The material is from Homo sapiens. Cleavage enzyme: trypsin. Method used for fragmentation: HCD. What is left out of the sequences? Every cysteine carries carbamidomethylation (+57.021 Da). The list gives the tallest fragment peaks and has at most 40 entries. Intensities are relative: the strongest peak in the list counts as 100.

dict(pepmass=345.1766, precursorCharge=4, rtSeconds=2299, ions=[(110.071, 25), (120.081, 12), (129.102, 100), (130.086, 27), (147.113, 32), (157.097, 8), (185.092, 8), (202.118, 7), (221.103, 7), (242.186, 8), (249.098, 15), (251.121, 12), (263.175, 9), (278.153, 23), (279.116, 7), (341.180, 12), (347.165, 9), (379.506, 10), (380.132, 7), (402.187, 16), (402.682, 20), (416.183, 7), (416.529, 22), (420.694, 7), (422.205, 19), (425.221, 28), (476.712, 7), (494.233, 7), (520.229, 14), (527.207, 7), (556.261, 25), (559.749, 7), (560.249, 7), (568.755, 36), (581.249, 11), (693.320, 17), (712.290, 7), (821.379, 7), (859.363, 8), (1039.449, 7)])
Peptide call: LKPSMQHMFMK (prob. 0.99)
Modifications: none | Chemical formula: C61H100N16O14S3 | Monoisotopic mass: 1376.6767 Da | Precursor error: +0.4 ppm | Explained intensity: 79% | Backbone bonds with an ion: 10 of 10 | Neutral mass: 1376.677 Da | Residues whose order the peaks leave open: none
Marked peaks:
m/z 110.071: H immonium
m/z 120.081: F immonium
m/z 129.102: y1-H2O
m/z 130.086: y1-NH3
m/z 147.113: y1
m/z 157.097: int. PS-CO
m/z 185.092: int. PS
m/z 242.186: b2
m/z 251.121: int. MF-CO
m/z 278.153: y2
m/z 279.116: int. MF
m/z 347.165: y5++
m/z 379.506: y9+++
m/z 402.682: y6-NH3++
m/z 422.205: y10+++
m/z 425.221: y3
m/z 476.712: y7++
m/z 520.229: y8++
m/z 556.261: y4
m/z 559.749: y9-H2O++
m/z 560.249: y9-H2O++ isotope
m/z 568.755: y9++
m/z 581.249: int. PSMQH
m/z 693.320: y5
m/z 712.290: int. PSMQHM
m/z 821.379: y6
m/z 1039.449: y8